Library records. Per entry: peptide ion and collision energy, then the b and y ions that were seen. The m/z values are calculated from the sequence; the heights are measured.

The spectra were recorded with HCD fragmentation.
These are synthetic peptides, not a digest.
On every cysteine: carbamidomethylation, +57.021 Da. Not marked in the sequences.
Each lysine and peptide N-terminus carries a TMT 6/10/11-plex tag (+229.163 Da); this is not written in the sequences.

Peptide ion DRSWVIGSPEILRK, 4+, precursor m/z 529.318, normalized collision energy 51
• 376.276 | 100 = y_1
• 251.153 | 80 = b_2++
• 522.295 | 66 = b_7++
• 437.243 | 55 = b_5++
• 565.811 | 55 = b_8++
• 345.197 | 50 = b_1
• 387.708 | 41 = b_4++
• 294.669 | 39 = b_3++
• 493.785 | 27 = b_6++
• 564.851 | 27 = y_8++
• 379.776 | 20 = y_4++
• 774.410 | 20 = b_4
• 492.824 | 18 = y_6++
• 501.298 | 18 = b_2
• 621.393 | 18 = y_9++
• 873.478 | 18 = b_5
• 678.859 | 16 = b_10++
• 885.533 | 11 = y_13++
• 588.330 | 9 = b_3
• 614.338 | 9 = b_9++
• 1043.583 | 7 = b_7
• 1128.694 | 7 = y_8
• 1130.616 | 7 = b_8
• 323.234 | 5 = y_3++
• 444.297 | 5 = y_5++
• 532.377 | 5 = y_2
• 536.340 | 5 = y_7++
• 645.461 | 5 = y_3
• 986.562 | 5 = b_6
• 1356.711 | 5 = b_10
• 266.692 | 2 = y_2++
• 670.927 | 2 = y_10++
• 1071.672 | 2 = y_7
• 1241.778 | 2 = y_9

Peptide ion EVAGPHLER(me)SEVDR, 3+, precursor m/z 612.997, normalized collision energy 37
• 175.119 | 100 = y_1
• 831.936 | 58 = b_13++
• 586.340 | 51 = b_4
• 739.889 | 45 = y_13++
• 359.213 | 39 = b_1
• 410.729 | 35 = b_6++
• 690.355 | 26 = y_12++
• 605.289 | 25 = y_5
• 458.281 | 20 = b_2
• 529.318 | 20 = b_3
• 388.206 | 13 = y_6++
• 654.836 | 13 = y_11++
• 531.793 | 12 = b_8++
• 724.888 | 12 = b_11++
• 389.214 | 11 = y_3
• 626.326 | 10 = y_10++
• 467.271 | 7 = b_7++
• 616.851 | 6 = b_9++
• 683.393 | 6 = b_5
• 820.451 | 6 = b_6
• 452.728 | 4 = y_7++
• 774.423 | 4 = b_12++

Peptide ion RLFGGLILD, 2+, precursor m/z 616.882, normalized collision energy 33
• 493.821 | 100 = b_7++
• 550.363 | 76 = b_8++
• 437.279 | 35 = b_6++
• 247.129 | 26 = y_2
• 986.635 | 24 = b_7
• 873.551 | 23 = b_6
• 380.737 | 4 = b_5++
• 760.467 | 3 = b_5
• 386.271 | 2 = b_1
• 134.045 | 1 = y_1
• 352.226 | 1 = b_4++
• 360.213 | 1 = y_3

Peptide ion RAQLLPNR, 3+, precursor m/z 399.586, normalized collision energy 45
• 175.119 | 100 = y_1
• 386.215 | 33 = y_3
• 457.308 | 25 = b_2
• 293.187 | 23 = b_3++
• 193.639 | 11 = b_1++
• 349.729 | 10 = b_4++
• 289.162 | 8 = y_2
• 499.299 | 7 = y_4
• 585.367 | 7 = b_3
• 386.271 | 6 = b_1
• 229.158 | 5 = b_2++
• 612.383 | 4 = y_5
• 698.451 | 4 = b_4
• 811.478 | 3 = y_7
• 406.271 | 2 = b_5++
• 740.441 | 1 = y_6

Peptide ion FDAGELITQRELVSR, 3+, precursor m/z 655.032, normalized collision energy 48
• 175.119 | 100 = y_1
• 749.367 | 67 = b_5
• 492.266 | 63 = b_2
• 620.324 | 40 = b_4
• 262.151 | 27 = y_2
• 377.239 | 21 = b_1
• 474.303 | 20 = y_4
• 563.303 | 20 = b_3
• 862.451 | 15 = b_6
• 361.219 | 13 = y_3
• 603.346 | 12 = y_5
• 736.415 | 5 = y_13++
• 607.864 | 4 = y_10++
• 975.535 | 3 = b_7
• 444.257 | 2 = y_7++
• 680.875 | 2 = b_10++
• 745.396 | 2 = b_11++
• 380.227 | 1 = y_6++
• 494.780 | 1 = y_8++
• 551.322 | 1 = y_9++

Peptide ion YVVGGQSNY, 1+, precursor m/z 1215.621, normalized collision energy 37
• 393.234 | 100 = b_1
• 492.302 | 85 = b_2
• 591.370 | 30 = b_3
• 648.392 | 18 = b_4
• 705.413 | 13 = b_5
• 833.472 | 10 = b_6
• 920.504 | 3 = b_7
• 1034.547 | 2 = b_8

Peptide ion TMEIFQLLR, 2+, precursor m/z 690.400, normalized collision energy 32
• 175.119 | 100 = y_1
• 704.385 | 67 = b_4
• 979.512 | 67 = b_6
• 591.301 | 42 = b_3
• 1092.596 | 42 = b_7
• 331.218 | 33 = b_1
• 851.453 | 33 = b_5
• 1049.581 | 33 = y_8
• 789.498 | 25 = y_6
• 1205.680 | 25 = b_8
• 462.258 | 17 = b_2
• 918.541 | 17 = y_7